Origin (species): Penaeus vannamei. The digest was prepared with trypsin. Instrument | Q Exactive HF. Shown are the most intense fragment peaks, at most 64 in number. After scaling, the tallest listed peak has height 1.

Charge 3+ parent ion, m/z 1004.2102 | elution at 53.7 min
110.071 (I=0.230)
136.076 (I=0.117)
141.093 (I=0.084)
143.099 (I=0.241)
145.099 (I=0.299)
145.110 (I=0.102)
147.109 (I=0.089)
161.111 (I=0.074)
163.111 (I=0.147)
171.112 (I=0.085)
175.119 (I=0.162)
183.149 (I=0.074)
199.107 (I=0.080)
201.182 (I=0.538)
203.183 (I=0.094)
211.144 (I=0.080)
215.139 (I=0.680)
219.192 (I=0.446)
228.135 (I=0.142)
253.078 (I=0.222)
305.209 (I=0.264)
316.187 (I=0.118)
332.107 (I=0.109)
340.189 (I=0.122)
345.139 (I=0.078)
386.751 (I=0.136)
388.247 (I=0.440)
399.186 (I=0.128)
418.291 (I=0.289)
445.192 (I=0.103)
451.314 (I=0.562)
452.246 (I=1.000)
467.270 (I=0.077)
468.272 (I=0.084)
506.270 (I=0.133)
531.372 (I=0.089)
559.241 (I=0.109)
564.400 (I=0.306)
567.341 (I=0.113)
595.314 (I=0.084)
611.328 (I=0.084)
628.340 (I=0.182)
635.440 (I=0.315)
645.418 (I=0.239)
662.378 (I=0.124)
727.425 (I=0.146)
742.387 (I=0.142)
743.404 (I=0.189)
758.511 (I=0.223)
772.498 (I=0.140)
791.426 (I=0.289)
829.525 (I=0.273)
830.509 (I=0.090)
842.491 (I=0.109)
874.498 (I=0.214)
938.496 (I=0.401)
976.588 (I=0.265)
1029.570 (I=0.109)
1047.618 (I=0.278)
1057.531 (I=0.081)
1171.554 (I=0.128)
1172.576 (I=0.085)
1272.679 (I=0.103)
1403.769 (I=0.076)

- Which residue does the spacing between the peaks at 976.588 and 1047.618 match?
  The gap is 71.030, which matches alanine (A), residue mass 71.037.

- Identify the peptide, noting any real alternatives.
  {"[iTRAQ8plex]-M[Oxidation]PLEFPTAEGLTDQLAFGHALK[iTRAQ8plex]": 0.99}

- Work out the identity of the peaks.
  - y1, 451.314
- y2, 564.400
- y3, 635.440
- y4, 772.498
- y4^2, 386.751
- y5, 829.525
- y6, 976.588
- y7, 1047.618
- y10, 1403.769
- b1, 452.246
- b3, 662.378
- b4, 791.426
- b5, 938.496
- b4-CH4SO, 727.425
- b5-CH4SO, 874.498
- b9-CH4SO, 1272.679
- int(TDQ), 345.139
- int(PTAE), 399.186
- imm. H, 110.071